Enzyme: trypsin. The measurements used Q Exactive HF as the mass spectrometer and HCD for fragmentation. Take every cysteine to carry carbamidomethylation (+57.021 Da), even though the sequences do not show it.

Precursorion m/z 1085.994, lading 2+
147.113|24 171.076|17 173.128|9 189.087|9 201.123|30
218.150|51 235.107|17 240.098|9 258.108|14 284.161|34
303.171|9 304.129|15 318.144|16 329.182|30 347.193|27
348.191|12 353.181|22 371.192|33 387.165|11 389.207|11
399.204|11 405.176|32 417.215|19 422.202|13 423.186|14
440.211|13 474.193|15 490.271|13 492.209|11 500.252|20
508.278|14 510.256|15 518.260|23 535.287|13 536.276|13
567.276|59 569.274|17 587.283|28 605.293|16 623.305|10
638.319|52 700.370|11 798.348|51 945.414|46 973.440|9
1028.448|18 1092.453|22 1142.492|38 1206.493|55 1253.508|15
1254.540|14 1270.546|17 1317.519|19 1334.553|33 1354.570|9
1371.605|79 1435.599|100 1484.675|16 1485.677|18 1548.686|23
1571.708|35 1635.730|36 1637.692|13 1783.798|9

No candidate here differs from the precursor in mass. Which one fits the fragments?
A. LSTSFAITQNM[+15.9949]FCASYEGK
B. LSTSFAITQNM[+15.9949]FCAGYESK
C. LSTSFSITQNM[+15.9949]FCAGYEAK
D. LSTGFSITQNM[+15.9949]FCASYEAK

LSTSFSITQNM[+15.9949]FCAGYEAK, listed as C.

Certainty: firm
Assignments: 147.113 is y1, 218.150 is y2, 347.193 is y3, 510.256 is y4, 567.276 is y5, 638.319 is y6, 798.348 is y7, 945.414 is y8, 1092.453 is y9, 1206.493 is y10, 1334.553 is y11, 1435.599 is y12, 1548.686 is y13, 1635.730 is y14, 201.123 is b2, 389.207 is b4, 536.276 is b5, 623.305 is b6, 329.182 is y3-H2O, 1028.448 is y9-CH4SO, 1142.492 is y10-CH4SO, 1270.546 is y11-CH4SO, 1317.519 is y11-NH3, 1371.605 is y12-CH4SO, 1571.708 is y14-CH4SO, 284.161 is b3-H2O, 371.192 is b4-H2O, 518.260 is b5-H2O, 605.293 is b6-H2O, 173.128 is a2, 508.278 is a5, 171.076 is internal ST-H2O, 189.087 is internal ST, 235.107 is internal SF, 348.191 is internal FSI, 423.186 is internal STSF